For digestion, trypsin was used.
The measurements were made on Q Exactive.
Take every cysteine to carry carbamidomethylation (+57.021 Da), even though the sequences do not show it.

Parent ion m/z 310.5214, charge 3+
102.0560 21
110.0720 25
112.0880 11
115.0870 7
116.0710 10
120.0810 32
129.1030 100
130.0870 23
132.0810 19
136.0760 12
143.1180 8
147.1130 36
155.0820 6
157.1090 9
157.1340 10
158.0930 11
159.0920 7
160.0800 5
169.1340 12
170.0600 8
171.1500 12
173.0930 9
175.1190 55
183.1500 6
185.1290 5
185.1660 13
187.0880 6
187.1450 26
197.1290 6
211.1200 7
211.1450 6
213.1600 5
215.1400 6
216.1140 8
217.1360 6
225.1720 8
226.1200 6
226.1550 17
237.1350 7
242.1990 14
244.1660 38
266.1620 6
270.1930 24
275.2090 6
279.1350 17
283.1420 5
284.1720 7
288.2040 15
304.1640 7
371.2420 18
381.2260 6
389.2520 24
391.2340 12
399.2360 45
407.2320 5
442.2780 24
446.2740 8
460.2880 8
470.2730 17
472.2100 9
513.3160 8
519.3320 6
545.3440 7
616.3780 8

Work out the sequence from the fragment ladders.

Charge 3+ and m/z 310.5214 put the neutral mass of the precursor at 928.542 Da.

y ions read from the C-terminal end; the starting point is water plus a proton (19.018):
y1 175.1190: +156.1012 = R
y2 288.2040: +113.0850 = L/I
y3 389.2520: +101.0480 = T
y4 460.2880: +71.0360 = A
End of the y ladder to MH+: 469.26 = an unread stretch

b fragments, read from the N-terminus, starting with one proton (1.007):
b2 270.1930: +269.1857 = possibly L/I + R
b3 399.2360: +129.0430 = E
b4 470.2730: +71.0370 = A

Sequence with mass gaps: <269.1857>EAATLR. L stands for leucine or isoleucine, which have the same mass.

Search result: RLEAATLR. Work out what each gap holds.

The gap of 269.1857 is RL, calculated 269.185.
Calculated mass 928.545 Da; observed 928.542 Da.

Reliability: 99%
What each peak is:
102.06  imm E
112.09  imm R-NH3
157.11  y1-H2O
158.09  y1-NH3
175.12  y1
242.20  a2
270.19  b2
288.20  y2
371.24  a3
381.23  b3-H2O
389.25  y3
399.24  b3
442.28  y4-H2O
460.29  y4
470.27  b4
513.32  y5-H2O